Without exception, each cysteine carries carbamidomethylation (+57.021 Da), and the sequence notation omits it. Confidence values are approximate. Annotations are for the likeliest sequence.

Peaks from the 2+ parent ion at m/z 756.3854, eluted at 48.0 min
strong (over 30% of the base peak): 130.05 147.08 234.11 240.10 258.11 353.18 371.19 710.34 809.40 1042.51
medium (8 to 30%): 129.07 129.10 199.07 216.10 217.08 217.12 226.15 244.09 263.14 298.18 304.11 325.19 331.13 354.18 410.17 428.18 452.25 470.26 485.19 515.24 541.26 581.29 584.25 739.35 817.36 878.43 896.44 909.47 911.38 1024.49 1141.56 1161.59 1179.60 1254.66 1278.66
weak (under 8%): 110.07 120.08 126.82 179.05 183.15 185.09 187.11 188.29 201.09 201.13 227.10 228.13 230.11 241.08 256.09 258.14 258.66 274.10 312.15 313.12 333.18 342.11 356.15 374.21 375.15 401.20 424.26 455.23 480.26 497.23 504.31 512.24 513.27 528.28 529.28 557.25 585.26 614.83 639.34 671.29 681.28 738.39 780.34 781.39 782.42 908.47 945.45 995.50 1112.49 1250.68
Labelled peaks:
* 129.07 = y1-H2O
* 130.05 = y1-NH3
* 147.08 = y1
* 187.11 = internal VS
* 216.10 = y2-H2O
* 217.08 = y2-NH3
* 226.15 = internal PK
* 227.10 = internal PE
* 230.11 = a2
* 234.11 = y2
* 240.10 = b2-H2O
* 241.08 = b2-NH3
* 258.11 = b2
* 333.18 = y3
* 353.18 = b3-H2O
* 371.19 = b3
* 452.25 = b4-H2O
* 470.26 = b4
* 485.19 = internal PEEE
* 581.29 = b10-H2O^2
* 584.25 = internal PEEEV
* 671.29 = internal PEEEVS
* 710.34 = internal PKPEEE
* 817.36 = y7
* 945.45 = y8
* 1024.49 = y9-H2O
* 1042.51 = y9
* 1141.56 = y10
* 1161.59 = b10-H2O
* 1179.60 = b10
* 1254.66 = y11
* 1278.66 = b11
Candidate: EQIVPKPEEEVSQ (confidence 99%)
Mods: none
Molecular formula: C65H106N16O25
Matched intensity: 60%
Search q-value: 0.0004
Measured neutral mass: 1510.756 Da
Cleavage: one end was not made by the enzyme

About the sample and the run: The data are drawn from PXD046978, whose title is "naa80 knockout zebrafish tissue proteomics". Organism of origin: Danio rerio. Recorded for this sample: material: gut; genotype: wild type. Enzyme: trypsin. Acquisition details: instrument Orbitrap Exploris 480, fragmentation HCD.